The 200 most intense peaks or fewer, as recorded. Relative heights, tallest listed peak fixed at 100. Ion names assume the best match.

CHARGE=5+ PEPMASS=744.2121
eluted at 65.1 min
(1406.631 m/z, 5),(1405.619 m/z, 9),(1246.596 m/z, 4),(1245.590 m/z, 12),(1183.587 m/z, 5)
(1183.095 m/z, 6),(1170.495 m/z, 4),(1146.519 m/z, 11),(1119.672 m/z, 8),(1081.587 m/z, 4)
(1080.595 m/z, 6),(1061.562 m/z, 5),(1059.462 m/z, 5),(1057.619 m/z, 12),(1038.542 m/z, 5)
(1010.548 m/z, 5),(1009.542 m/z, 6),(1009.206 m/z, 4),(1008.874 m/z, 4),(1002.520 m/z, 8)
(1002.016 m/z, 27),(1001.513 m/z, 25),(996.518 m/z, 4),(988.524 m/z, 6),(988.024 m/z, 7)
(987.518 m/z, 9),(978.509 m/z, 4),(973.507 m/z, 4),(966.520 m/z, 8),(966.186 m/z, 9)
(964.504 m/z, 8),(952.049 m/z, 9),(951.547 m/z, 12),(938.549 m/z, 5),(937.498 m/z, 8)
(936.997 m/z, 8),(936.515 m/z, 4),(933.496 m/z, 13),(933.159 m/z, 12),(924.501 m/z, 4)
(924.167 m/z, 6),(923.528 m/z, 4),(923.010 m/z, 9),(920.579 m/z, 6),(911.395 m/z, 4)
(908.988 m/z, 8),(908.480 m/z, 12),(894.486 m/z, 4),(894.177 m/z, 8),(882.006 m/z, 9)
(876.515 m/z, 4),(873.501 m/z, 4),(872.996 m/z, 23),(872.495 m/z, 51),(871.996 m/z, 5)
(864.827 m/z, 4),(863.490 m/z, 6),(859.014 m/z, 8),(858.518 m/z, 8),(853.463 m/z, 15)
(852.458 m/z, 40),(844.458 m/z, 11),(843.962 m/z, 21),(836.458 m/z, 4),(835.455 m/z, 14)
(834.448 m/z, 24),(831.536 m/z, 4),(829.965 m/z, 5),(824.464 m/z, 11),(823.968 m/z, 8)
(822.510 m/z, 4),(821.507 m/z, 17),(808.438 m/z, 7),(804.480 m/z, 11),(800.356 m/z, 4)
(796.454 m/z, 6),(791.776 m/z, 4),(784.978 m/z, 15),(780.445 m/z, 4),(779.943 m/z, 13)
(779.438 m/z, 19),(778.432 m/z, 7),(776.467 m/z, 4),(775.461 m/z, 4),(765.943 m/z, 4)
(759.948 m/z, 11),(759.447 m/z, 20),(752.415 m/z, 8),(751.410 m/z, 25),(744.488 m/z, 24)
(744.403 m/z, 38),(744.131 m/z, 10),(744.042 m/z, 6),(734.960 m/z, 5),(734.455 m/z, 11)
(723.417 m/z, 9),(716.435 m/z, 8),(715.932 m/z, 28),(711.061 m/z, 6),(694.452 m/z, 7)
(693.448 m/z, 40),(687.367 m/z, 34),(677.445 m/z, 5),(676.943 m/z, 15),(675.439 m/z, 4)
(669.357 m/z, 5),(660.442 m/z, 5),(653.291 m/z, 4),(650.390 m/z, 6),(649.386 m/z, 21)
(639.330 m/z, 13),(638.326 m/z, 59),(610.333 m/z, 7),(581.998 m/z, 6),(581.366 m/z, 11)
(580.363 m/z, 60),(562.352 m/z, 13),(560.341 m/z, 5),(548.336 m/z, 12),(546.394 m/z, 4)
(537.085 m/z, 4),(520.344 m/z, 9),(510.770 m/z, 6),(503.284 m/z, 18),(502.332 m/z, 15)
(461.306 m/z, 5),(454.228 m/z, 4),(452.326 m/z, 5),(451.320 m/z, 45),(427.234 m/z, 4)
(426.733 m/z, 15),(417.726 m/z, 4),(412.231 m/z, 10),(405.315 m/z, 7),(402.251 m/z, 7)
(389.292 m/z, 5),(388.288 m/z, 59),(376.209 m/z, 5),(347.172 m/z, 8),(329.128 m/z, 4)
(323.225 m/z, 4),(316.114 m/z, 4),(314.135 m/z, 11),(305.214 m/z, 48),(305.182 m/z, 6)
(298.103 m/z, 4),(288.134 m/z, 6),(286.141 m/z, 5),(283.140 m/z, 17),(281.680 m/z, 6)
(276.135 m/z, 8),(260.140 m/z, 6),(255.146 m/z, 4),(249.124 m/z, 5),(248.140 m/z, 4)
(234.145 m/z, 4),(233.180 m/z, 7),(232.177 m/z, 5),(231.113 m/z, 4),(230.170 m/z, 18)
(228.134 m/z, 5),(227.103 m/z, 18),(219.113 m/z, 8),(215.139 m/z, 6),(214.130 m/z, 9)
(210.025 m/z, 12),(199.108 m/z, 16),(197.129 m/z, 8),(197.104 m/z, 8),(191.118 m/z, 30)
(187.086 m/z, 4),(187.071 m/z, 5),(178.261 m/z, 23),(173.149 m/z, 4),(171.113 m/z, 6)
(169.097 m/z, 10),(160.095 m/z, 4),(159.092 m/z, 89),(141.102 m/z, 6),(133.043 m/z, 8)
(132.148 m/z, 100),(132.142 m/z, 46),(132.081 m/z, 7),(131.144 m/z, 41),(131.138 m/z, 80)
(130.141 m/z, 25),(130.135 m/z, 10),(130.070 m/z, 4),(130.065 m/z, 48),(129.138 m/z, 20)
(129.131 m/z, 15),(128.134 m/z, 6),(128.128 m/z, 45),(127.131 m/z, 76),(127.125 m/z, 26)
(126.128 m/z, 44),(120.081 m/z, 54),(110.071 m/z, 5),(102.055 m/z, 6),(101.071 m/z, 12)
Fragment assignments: y1 +K(tmtpro) 451.32 | y2 +E 580.36 | y3 +I 693.45 | y4 +Q 821.51 | y5 +V 920.58 | y6++ +K(tmtpro) 676.94 | y7++ +D 734.46 | y8++ +T 784.98 | y9++ +F 858.52 | y11++ +GE 951.55 | y13++ +EE 1080.60 | y14+++ +K(tmtpro) 864.83 | b2 +GR 214.13 | b4 +PT 412.23 | b5++ +P 255.15 | b6 +E 638.33 | b7 +I 751.41 | b7++ 376.21 | b8 +T 852.46 | b8++ 426.73 | b9 +W 1038.54 | b11++ +SK(tmtpro) 779.44 | b12++ +E 843.96 | b13++ +E 908.48 | b14++ +G 937.00 | b15++ +E 1001.51 | b18++ +FTD 1183.10 | b19+++ +K(tmtpro) 933.16 | b20+++ +V 966.19 | b21+++ +Q 1008.87 | y2-H2O 562.35 | y2-H2O++ 281.68 | y3-H2O 675.44 | y4-NH3 804.48 | y4-H2O++ 402.25 | y8-NH3++ 776.47 | b2-NH3 197.10 | b8-H2O 834.45 | b8-H2O++ 417.73 | b9-H2O++ 510.77 | a6 610.33 | a7 723.42 | a8 824.46 | a9 1010.55 | int. PT-CO 171.11 | int. EG 187.07 | int. IT-H2O 197.13 | int. PT 199.11 | int. IT 215.14 | int. PE 227.10 | int. VQ 228.13 | int. FT-H2O 231.11 | int. FT 249.12 | int. TW-CO 260.14 | int. TW 288.13 | int. EEG-H2O 298.10 | int. EEG 316.11 | int. SK(tmtpro)-H2O 502.33 | int. SK(tmtpro) 520.34 | int. DK(tmtpro) 548.34 | int. SK(tmtpro)E 649.39 | int. K(tmtpro)VQ 660.44 | int. DK(tmtpro)VQ 775.46 | int. SK(tmtpro)EE 778.43 | int. FTDK(tmtpro) 796.45 | immonium Q 101.07 | immonium E 102.06 | immonium F 120.08 | immonium W 159.09 | cleaved tag 305.21 | tag reporter 126.13 | tag reporter 127.13 | tag reporter 127.13 | tag reporter 128.13 | tag reporter 128.13 | tag reporter 129.13 | tag reporter 129.14 | tag reporter 130.14 | tag reporter 130.14 | tag reporter 131.14 | tag reporter 131.14 | tag reporter 132.14 | tag reporter 132.15 | immonium W iso1 160.10 | b8++ iso1 427.23 | y1 iso1 452.33 | y2 iso1 581.37 | b6 iso1 639.33 | int. SK(tmtpro)E iso1 650.39 | y6++ iso1 677.45 | y3 iso1 694.45 | y7++ iso1 734.96 | b7 iso1 752.42 | b11++ iso1 779.94 | b11++ iso2 780.45 | y4 iso1 822.51 | b8-H2O iso1 835.46 | b8-H2O iso2 836.46 | b12++ iso1 844.46 | b8 iso1 853.46 | y9++ iso1 859.01 | b13++ iso1 908.99 | b19+++ iso1 933.50 | b14++ iso1 937.50 | y11++ iso1 952.05 | b20+++ iso1 966.52 | b15++ iso1 1002.02 | b15++ iso2 1002.52 | b21+++ iso1 1009.21 | b21+++ iso2 1009.54 | b18++ iso1 1183.59
Likeliest peptide: GRPTPEITWSK(tmtpro)EEGEFTDK(tmtpro)VQIEK(tmtpro) 99%
Mods: a TMTpro tag on K11, a TMTpro tag on K19 and a TMTpro tag on K24; Formula: C148[13C]21H269N35[15N]6O51; Error: -0.0 ppm; Cleavages seen: 21 of 23; Protein match: Titin (Ttn, A2ASS6); Residues: 25839-25862; Protein's organism: Mus musculus; Observed mass: 3716.024 Da

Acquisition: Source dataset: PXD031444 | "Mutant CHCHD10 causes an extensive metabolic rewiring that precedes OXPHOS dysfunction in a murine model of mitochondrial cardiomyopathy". The biological material was derived from Mus musculus. Recorded for this sample: material: heart. Protease used: trypsin. The mass spectrometer used was Orbitrap Fusion Lumos, with HCD as the fragmentation method.